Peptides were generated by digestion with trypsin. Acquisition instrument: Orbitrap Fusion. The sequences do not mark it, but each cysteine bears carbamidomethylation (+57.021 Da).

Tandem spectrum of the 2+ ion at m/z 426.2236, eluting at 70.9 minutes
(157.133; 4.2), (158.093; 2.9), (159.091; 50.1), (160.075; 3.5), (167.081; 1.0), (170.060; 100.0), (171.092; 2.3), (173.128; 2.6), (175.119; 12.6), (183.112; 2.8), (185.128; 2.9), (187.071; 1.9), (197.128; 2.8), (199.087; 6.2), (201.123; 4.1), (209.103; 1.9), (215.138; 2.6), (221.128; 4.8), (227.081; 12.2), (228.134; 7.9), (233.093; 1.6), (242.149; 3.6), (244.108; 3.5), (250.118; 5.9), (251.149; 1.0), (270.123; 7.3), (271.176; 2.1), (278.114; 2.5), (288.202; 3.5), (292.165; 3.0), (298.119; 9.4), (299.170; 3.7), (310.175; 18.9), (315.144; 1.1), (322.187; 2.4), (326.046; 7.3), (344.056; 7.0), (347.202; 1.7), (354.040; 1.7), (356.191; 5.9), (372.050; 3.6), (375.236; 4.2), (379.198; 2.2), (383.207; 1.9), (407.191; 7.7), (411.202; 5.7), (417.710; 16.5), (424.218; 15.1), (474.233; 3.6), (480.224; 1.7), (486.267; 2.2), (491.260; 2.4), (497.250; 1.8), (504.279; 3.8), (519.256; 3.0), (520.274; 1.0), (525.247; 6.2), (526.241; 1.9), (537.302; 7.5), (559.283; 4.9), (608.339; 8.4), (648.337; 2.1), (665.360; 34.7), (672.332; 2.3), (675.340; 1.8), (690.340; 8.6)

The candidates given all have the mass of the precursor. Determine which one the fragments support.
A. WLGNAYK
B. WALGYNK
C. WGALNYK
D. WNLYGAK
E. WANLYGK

Candidate C: WGALNYK. Matched b and y ion counts: 2 for A, 2 for B, 7 for C, 1 for D and 1 for E.

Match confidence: secure, 99%
Identified fragments: 159.091 imm. W; 665.360 y6; 310.175 y2; 417.710 precursor-NH3++; 424.218 y3; 608.339 y5; 407.191 y3-NH3; 537.302 y4; 525.247 b5-NH3; 356.191 GALN internal; 299.170 ALN internal; 242.149 GAL internal; 244.108 b2; 292.165 y2-H2O; 648.337 y6-NH3; 315.144 b3; 520.274 y4-NH3